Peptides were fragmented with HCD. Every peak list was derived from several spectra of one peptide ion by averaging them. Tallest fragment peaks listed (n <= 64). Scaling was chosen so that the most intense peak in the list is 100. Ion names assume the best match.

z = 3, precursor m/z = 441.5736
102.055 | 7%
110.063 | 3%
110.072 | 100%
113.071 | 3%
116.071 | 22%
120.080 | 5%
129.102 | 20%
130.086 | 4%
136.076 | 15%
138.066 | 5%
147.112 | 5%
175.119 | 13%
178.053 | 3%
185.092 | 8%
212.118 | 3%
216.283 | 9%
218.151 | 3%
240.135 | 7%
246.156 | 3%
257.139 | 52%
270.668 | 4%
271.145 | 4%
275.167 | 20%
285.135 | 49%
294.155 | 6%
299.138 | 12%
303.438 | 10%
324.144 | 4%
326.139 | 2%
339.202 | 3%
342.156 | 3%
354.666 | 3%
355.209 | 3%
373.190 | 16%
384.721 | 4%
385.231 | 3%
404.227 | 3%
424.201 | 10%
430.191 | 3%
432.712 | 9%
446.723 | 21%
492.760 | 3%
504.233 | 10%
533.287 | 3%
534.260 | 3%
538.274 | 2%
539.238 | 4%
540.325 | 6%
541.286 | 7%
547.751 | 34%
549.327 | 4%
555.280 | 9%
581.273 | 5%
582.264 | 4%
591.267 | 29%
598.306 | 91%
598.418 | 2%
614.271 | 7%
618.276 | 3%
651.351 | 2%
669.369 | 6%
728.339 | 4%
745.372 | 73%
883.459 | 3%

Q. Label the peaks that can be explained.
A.
- y1 +K, 147.112
- y2 +A, 218.151
- y3 +H, 355.209
- y5 +GK, 540.325
- y5++, 270.668
- y6 +E, 669.369
- y7++ +V, 384.721
- y8 +D, 883.459
- y9++ +T, 492.760
- b2 +Q(-17.03)K, 240.135
- b3 +V, 339.202
- b5 +TD, 555.280
- y1-H2O, 129.102
- y1-NH3, 130.086
- y6-H2O, 651.351
- y10-H2O++, 533.287
- b4-NH3++, 212.118
- imm E, 102.055
- imm H, 110.072

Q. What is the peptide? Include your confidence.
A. Q(-17.03)KVTDVEGKHAK
How sure: 99%

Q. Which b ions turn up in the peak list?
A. b2, b3 and b5.

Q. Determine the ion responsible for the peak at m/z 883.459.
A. For m/z 883.459, the assignment is y8: the last 8 residues (DVEGKHAK), charge 1+.

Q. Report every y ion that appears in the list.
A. y1, y2, y3, y5, y6, y7, y8 and y9.

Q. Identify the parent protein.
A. Elongation factor G (fusA, P0A6M8), residues 496 to 507.